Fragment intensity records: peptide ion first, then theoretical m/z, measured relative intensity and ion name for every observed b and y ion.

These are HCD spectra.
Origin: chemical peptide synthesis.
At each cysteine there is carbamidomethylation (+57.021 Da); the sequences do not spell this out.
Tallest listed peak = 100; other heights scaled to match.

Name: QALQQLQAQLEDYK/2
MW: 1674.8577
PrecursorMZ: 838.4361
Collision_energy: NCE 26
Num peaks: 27
147.113 15 y1
200.103 44 b2
310.176 50 y2
313.187 73 b3
425.203 40 y3
441.246 37 b4
554.246 38 y4
569.304 23 b5
618.317 4 y10²⁺
667.330 46 y5
682.388 26 b6
738.888 19 y12²⁺
774.407 4 y13²⁺
795.388 36 y6
810.447 15 b7
866.425 100 y7
881.484 10 b8
994.484 96 y8
1009.543 8 b9
1107.568 85 y9
1122.627 4 b10
1235.627 65 y10
1251.669 5 b11
1363.685 37 y11
1366.696 4 b12
1476.769 21 y12
1547.806 2 y13

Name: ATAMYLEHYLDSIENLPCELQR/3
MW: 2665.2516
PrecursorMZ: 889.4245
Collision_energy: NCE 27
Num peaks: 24
173.092 2 b2
175.119 6 y1
244.129 3 b3
401.697 25 y6²⁺
416.262 3 y3
458.239 3 y7²⁺
545.304 2 y4
597.287 2 b10²⁺
654.800 3 b11²⁺
698.316 5 b12²⁺
705.335 6 y5
802.388 100 y6
819.379 3 b14²⁺
876.401 3 b15²⁺
915.472 10 y7
917.419 2 b8
932.943 16 b16²⁺
1029.515 14 y8
1158.557 9 y9
1193.566 4 b10
1308.593 6 b11
1395.625 8 b12
1637.752 3 b14
1864.879 4 b16

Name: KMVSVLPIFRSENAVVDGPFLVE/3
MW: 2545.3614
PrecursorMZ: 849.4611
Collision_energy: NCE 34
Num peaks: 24
148.060 28 y1
247.129 50 y2
260.143 4 b2
359.211 11 b3
360.213 6 y3
378.228 2 b7²⁺
446.243 4 b4
545.312 15 b5
604.334 3 y5
658.396 30 b6
661.356 1 y6
694.392 3 b12²⁺
751.413 12 b13²⁺
776.383 2 y7
786.932 57 b14²⁺
836.466 89 b15²⁺
886.000 35 b16²⁺
943.514 32 b17²⁺
972.025 100 b18²⁺
1020.551 7 b19²⁺
1045.556 2 y10
1094.085 32 b20²⁺
1094.586 34 y20²⁺
1150.627 6 b21²⁺

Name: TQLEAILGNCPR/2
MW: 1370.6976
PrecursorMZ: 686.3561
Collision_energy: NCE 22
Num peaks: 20
230.114 65 b2
272.172 13 y2
343.198 24 b3
432.202 10 y3
472.240 16 b4
543.277 23 b5
546.245 14 y4
571.803 11 y10²⁺
603.267 100 y5
635.832 3 y11²⁺
656.361 38 b6
716.351 78 y6
769.445 29 b7
826.467 5 b8
829.435 38 y7
900.472 43 y8
940.510 3 b9
1029.515 40 y9
1100.541 7 b10
1142.599 64 y10